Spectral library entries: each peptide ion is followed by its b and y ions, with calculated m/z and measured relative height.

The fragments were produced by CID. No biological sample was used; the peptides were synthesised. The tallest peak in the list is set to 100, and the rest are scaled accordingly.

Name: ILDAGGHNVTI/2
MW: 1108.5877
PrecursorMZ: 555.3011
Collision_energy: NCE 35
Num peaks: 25
227.175 18 b2
233.150 42 y2
292.164 1 y5 2+
332.218 1 y3
342.202 14 b3
349.185 1 y7 2+
389.696 3 b8 2+
413.239 6 b4
439.230 14 b9 2+
442.217 11 y9 2+
446.261 3 y4
470.261 7 b5
489.754 100 b10 2+
498.759 17 y10 2+
527.282 8 b6
583.320 1 y5
640.341 5 y6
664.341 3 b7
697.363 21 y7
768.400 15 y8
778.384 4 b8
877.453 96 b9
883.427 64 y9
978.500 22 b10
996.511 5 y10

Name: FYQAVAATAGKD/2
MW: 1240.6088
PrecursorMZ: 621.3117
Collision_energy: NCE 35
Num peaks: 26
262.140 10 y2
281.645 1 y6 2+
311.139 27 b2
317.164 1 y7 2+
319.161 28 y3
366.698 1 y8 2+
390.198 30 y4
402.217 1 y9 2+
439.198 40 b3
466.246 17 y10 2+
491.246 55 y5
510.235 43 b4
554.793 32 b11 2+
562.283 59 y6
609.303 99 b5
633.320 100 y7
680.340 70 b6
732.389 50 y8
751.377 65 b7
803.426 80 y9
852.425 30 b8
923.462 15 b9
931.484 81 y10
980.484 24 b10
1094.548 2 y11
1108.579 7 b11

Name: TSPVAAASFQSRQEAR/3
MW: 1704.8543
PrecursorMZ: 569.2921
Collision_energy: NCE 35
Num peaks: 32
175.119 1 y1
189.087 5 b2
246.156 1 y2
252.132 1 y4 2+
286.140 1 b3
330.183 1 y5 2+
373.699 1 y6 2+
375.199 1 y3
385.208 1 b4
437.728 1 y7 2+
456.245 2 b5
503.257 2 y4
511.262 2 y8 2+
527.282 3 b6
554.778 6 y9 2+
590.297 7 y10 2+
598.320 1 b7
602.309 1 b12 2+
625.815 6 y11 2+
659.358 1 y5
661.334 16 y12 2+
666.339 1 b13 2+
685.352 1 b8
710.868 5 y13 2+
730.860 1 b14 2+
746.390 1 y6
759.395 100 y14 2+
766.379 1 b15 2+
832.420 1 b9
960.479 1 b10
1047.510 1 b11
1203.612 1 b12

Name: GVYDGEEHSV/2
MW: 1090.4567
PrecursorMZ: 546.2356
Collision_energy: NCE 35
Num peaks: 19
157.097 2 b2
205.118 1 y2
320.160 7 b3
329.146 1 y6 2+
342.177 4 y3
435.187 10 b4
444.180 1 b8 2+
468.191 100 y8 2+
471.220 7 y4
487.696 5 b9 2+
492.209 2 b5
600.262 4 y5
621.251 3 b6
657.284 21 y6
750.294 2 b7
772.311 27 y7
887.353 3 b8
935.374 34 y8
974.385 2 b9

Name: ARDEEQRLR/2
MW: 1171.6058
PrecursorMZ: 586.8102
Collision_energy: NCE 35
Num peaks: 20
175.119 29 y1
228.146 10 b2
288.203 37 y2
301.132 7 b5 2+
343.172 18 b3
351.206 6 y5 2+
365.162 11 b6 2+
443.212 60 b7 2+
444.304 22 y3
472.215 21 b4
473.241 42 y7 2+
499.754 30 b8 2+
551.292 46 y8 2+
572.363 100 y4
701.405 34 y5
729.316 18 b6
830.448 19 y6
885.417 14 b7
945.475 5 y7
998.501 27 b8

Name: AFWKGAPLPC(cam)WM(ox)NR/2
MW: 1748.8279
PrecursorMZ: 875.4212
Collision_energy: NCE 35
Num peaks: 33
289.162 1 y2
379.703 1 b7 2+
405.192 8 b3
436.197 2 y3
436.245 2 b8 2+
484.771 2 b9 2+
533.287 8 b4
545.252 2 y8 2+
590.309 6 b5
609.281 2 y10 2+
622.277 4 y4
657.826 4 b11 2+
661.346 48 b6
673.329 24 y11 2+
731.344 4 b12 2+
758.398 7 b7
766.368 29 y12 2+
782.307 6 y5
788.365 6 b13 2+
839.903 18 y13 2+
871.482 1 b8
879.360 4 y6
968.535 1 b9
992.444 2 y7
1089.497 100 y8
1128.566 3 b10
1160.534 14 y9
1217.555 64 y10
1314.645 2 b11
1345.650 5 y11
1461.681 1 b12
1531.730 1 y12
1575.724 3 b13

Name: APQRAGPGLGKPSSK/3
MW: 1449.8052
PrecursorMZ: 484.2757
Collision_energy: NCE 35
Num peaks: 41
147.113 6 y1
161.092 1 y3 2+
169.097 7 b2
227.132 4 b4 2+
234.145 17 y2
262.651 3 b5 2+
273.666 2 y5 2+
291.161 9 b6 2+
297.156 3 b3
302.177 20 y6 2+
321.177 2 y3
339.688 11 b7 2+
358.719 16 y7 2+
368.198 17 b8 2+
387.229 5 y8 2+
418.230 63 y4
424.741 35 b9 2+
435.756 35 y9 2+
453.251 25 b10 2+
453.257 25 b4
464.267 46 y10 2+
499.785 3 y11 2+
517.299 23 b11 2+
524.294 11 b5
546.325 12 y5
577.836 28 y12 2+
581.315 41 b6
603.346 85 y6
641.865 100 y13 2+
652.857 24 b14 2+
678.368 5 b7
690.391 50 y14 2+
716.430 12 y7
735.390 17 b8
773.452 15 y8
848.474 14 b9
870.504 4 y9
905.495 6 b10
927.526 1 y10
998.563 1 y11
1033.590 1 b11

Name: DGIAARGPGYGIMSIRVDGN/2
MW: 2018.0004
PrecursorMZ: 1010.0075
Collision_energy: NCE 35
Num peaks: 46
286.140 1 b3
305.109 1 y3
357.177 1 b4
404.178 1 y4
428.214 1 b5
508.251 1 b11 2+
531.274 1 y10 2+
560.279 1 y5
564.793 1 b12 2+
584.315 4 b6
630.314 1 b13 2+
641.316 1 y12 2+
641.337 1 b7
673.363 1 y6
689.843 1 y13 2+
718.354 1 y14 2+
730.372 2 b15 2+
738.389 1 b8
760.395 1 y7
795.411 1 b9
796.404 2 y15 2+
808.422 6 b16 2+
831.923 2 y16 2+
857.956 29 b17 2+
867.441 3 y17 2+
891.435 3 y8
915.470 100 b18 2+
923.983 3 y18 2+
943.981 92 b19 2+
952.494 91 y19 2+
958.474 5 b10
1015.496 1 b11
1061.541 1 y10
1128.580 3 b12
1224.604 1 y11
1259.620 2 b13
1281.626 1 y12
1346.652 2 b14
1378.678 2 y13
1435.700 4 y14
1459.736 1 b15
1591.801 1 y15
1615.837 1 b16
1662.838 1 y16
1846.959 1 y18
1886.954 1 b19

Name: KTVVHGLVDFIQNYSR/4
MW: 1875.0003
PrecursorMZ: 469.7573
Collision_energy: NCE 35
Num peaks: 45
165.113 1 b3 2+
175.119 4 y1
189.120 2 b5 3+
208.127 1 b6 3+
213.111 1 y3 2+
230.150 1 b2
262.151 17 y2
270.132 5 y4 2+
283.176 1 b5 2+
311.687 1 b6 2+
317.187 2 b9 3+
329.218 1 b3
334.162 28 y5 2+
366.210 2 b10 3+
368.229 2 b7 2+
390.704 5 y6 2+
403.905 59 b11 3+
417.763 5 b8 2+
425.214 22 y3
428.287 1 b4
446.591 43 b12 3+
464.238 1 y7 2+
475.277 9 b9 2+
516.604 1 y13 3+
539.257 100 y4
565.346 2 b5
567.970 2 b15 3+
571.285 1 y9 2+
583.309 4 y15 3+
605.353 69 b11 2+
622.367 1 b6
656.338 1 y11 2+
667.316 59 y5
669.382 29 b12 2+
726.404 18 b13 2+
735.451 1 b7
774.402 1 y13 2+
780.400 1 y6
834.520 1 b8
851.452 1 b15 2+
874.460 1 y15 2+
927.468 1 y7
949.547 1 b9
1096.615 1 b10
1209.699 1 b11